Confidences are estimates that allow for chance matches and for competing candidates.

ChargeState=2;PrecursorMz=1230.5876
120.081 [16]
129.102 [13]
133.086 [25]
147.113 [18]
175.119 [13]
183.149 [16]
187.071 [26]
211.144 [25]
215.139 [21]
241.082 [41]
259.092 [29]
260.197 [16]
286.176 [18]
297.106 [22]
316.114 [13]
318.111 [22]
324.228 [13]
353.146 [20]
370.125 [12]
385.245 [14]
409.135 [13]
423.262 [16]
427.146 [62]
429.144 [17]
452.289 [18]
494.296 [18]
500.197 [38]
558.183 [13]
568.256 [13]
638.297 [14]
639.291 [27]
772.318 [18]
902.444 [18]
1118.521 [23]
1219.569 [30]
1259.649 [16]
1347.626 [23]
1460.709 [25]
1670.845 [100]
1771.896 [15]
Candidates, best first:
1. EEEGMLTPLLQTSEC[+57.0215]TFAYIK (confidence 0.99)
Theoretical neutral mass: 2459.1600 Da
Mass error: +0.3 ppm
Matched intensity: 73%
Backbone bonds with an ion: 12 of 20
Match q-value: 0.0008
Marked peaks:
ion	m/z
y1	147.11
y2	260.20
y3	423.26
y4	494.30
y7	902.44
y9	1118.52
y10	1219.57
y11	1347.63
y12	1460.71
y14	1670.85
y15	1771.90
b2	259.09
y1-H2O	129.10
b2-H2O	241.08
b3-H2O	370.13
b4-H2O	427.15
b5-H2O	558.18
b7-H2O	772.32
int. PL-CO	183.15
int. EG	187.07
int. PL	211.14
int. LT	215.14
int. EEG	316.11
int. EGM	318.11
int. PLL	324.23
int. PLLQ	452.29
immonium F	120.08

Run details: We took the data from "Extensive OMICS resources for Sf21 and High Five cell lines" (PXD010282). Organisms in this study: Spodoptera frugiperda and Trichoplusia ni. Recorded for this sample: strain: Sf21; material: cells; extract: tryptic peptides, high pH reversed-phase prefractionated; method: MaxQuant Andromeda peak list, HCD FTMS. The proteins underwent trypsin digestion. Processing: isotope clusters collapsed and converted to charge 1; other peaks left as measured.